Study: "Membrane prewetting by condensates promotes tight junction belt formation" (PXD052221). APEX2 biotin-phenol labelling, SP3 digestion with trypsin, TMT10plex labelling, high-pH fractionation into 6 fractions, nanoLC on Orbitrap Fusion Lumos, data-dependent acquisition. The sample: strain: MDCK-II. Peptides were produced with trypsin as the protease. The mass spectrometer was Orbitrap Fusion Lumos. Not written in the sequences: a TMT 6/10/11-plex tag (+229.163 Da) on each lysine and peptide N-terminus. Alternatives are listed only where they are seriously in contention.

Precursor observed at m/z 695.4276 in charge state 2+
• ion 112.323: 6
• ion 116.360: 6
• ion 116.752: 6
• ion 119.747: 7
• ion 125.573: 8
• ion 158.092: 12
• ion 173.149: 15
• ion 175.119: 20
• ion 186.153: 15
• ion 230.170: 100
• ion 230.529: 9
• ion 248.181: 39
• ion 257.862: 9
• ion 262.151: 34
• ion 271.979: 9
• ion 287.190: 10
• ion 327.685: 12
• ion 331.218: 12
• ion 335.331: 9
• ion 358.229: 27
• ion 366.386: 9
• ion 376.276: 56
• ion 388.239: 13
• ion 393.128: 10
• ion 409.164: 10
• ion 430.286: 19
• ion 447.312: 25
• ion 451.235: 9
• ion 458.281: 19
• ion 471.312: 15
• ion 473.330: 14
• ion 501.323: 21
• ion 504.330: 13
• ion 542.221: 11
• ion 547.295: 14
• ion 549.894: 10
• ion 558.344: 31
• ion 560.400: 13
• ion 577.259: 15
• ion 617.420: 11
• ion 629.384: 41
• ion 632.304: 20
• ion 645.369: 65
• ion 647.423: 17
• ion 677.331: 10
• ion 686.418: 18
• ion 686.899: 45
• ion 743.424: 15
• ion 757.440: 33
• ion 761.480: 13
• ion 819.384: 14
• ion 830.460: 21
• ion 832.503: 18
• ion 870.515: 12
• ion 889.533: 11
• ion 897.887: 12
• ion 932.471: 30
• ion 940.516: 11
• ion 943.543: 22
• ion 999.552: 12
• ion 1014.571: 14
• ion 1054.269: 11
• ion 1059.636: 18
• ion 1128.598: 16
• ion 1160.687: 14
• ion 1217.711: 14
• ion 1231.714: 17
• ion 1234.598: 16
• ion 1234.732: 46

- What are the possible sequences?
    TGLQNSIAK: 99%

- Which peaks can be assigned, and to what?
  230.170 = intact tag | 331.218 = b(1) | 376.276 = y(1) | 388.239 = b(2) | 430.286 = y(2)-NH3 | 447.312 = y(2) | 473.330 = a(3) | 501.323 = b(3) | 560.400 = y(3) | 629.384 = b(4) | 647.423 = y(4) | 686.418 = parent-H2O++ | 743.424 = b(5) | 761.480 = y(5) | 830.460 = b(6) | 889.533 = y(6) | 943.543 = b(7) | 1014.571 = b(8) | 1059.636 = y(8)

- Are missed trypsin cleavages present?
  Zero.

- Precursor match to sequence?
  The calculated value is m/z 695.4269, and the resulting error is +1.0 ppm.